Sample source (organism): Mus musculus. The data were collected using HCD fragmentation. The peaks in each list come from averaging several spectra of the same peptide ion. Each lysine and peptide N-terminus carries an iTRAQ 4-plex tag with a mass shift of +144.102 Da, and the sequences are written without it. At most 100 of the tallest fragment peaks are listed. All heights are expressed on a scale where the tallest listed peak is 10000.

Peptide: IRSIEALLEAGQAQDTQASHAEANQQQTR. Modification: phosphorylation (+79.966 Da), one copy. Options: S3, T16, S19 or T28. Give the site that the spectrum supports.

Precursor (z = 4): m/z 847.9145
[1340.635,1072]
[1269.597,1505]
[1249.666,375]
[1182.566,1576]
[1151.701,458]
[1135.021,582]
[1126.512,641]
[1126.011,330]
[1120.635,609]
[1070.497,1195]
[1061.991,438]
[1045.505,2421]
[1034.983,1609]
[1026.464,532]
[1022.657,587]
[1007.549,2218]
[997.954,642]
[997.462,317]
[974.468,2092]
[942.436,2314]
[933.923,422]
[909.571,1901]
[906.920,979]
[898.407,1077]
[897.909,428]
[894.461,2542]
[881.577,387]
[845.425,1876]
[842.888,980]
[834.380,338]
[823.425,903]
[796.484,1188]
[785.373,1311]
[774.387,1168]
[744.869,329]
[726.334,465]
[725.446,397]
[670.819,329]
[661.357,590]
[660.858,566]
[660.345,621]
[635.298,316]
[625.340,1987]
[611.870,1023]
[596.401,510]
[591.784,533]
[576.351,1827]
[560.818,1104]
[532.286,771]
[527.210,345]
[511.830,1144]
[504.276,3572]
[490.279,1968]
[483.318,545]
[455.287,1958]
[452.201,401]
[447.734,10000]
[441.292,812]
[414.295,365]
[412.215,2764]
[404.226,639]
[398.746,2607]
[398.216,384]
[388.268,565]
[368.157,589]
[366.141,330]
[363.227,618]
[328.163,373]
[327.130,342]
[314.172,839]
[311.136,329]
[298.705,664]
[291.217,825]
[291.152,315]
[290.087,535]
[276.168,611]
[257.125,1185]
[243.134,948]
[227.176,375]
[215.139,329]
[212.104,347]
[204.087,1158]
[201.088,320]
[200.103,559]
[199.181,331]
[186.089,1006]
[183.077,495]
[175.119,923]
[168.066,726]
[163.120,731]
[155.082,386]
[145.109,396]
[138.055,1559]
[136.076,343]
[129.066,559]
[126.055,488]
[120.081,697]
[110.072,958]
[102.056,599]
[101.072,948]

The evidence from b5++ at 412.215, b6++ at 447.734 and b7++ at 504.276 fits S3 and not T16. Checked against b5++ at 412.215, b6++ at 447.734 and b7++ at 504.276: S3 fits, no fit for S19. S3 fits b5++ at 412.215, b6++ at 447.734 and b7++ at 504.276; the alternative, T28, fails to. The peptide is IRS[+79.9663]IEALLEAGQAQDTQASHAEANQQQTR, with the modification on S3.

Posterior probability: 99%
Interpreted peaks: {"y1": 175.119, "y2": 276.168, "y3": 404.226, "y4": 532.286, "y5": 660.345, "y6": 774.387, "y7": 845.425, "y8": 974.468, "y9": 1045.505, "y10": 1182.566, "y10++": 591.784, "y11": 1269.597, "y11++": 635.298, "y12": 1340.635, "y12++": 670.819, "y14++": 785.373, "y15++": 842.888, "y16++": 906.920, "y17++": 942.436, "y19++": 1034.983, "y20++": 1070.497, "y21++": 1135.021, "b2": 414.295, "b3++": 291.152, "b5": 823.425, "b5++": 412.215, "b6": 894.461, "b6++": 447.734, "b7": 1007.549, "b7++": 504.276, "b8": 1120.635, "b8++": 560.818, "b9": 1249.666, "b9++": 625.340, "b10++": 660.858, "y13-NH3++": 726.334, "y15-NH3++": 834.380, "y16-H2O++": 897.909, "y16-NH3++": 898.407, "y17-NH3++": 933.923, "y18-H2O++": 997.462, "y18-NH3++": 997.954, "y19-NH3++": 1026.464, "y20-NH3++": 1061.991, "y21-H2O++": 1126.011, "y21-NH3++": 1126.512, "b3-H3PO4": 483.318, "b4-H3PO4": 596.401, "b4-H3PO4++": 298.705, "b5-H3PO4": 725.446, "b5-H3PO4++": 363.227, "b6-H3PO4": 796.484, "b6-H3PO4++": 398.746, "b7-H3PO4": 909.571, "b7-H3PO4++": 455.287, "b8-H3PO4": 1022.657, "b8-H3PO4++": 511.830, "b9-H3PO4": 1151.701, "b9-H3PO4++": 576.351, "b10-H3PO4++": 611.870, "int(AG)": 129.066, "int(EA-H2O)": 183.077, "int(GQ)": 186.089, "int(LL-CO)": 199.181, "int(QA)": 200.103, "int(EA)": 201.088, "int(IE-CO)": 215.139, "int(LL)": 227.176, "int(IE)": 243.134, "int(QQ)": 257.125, "int(IEA)": 314.172, "int(QAQ)": 328.163, "imm(Q)": 101.072, "imm(E)": 102.056, "imm(H)": 110.072, "intact tag": 145.109, "b10++ isotope": 661.357}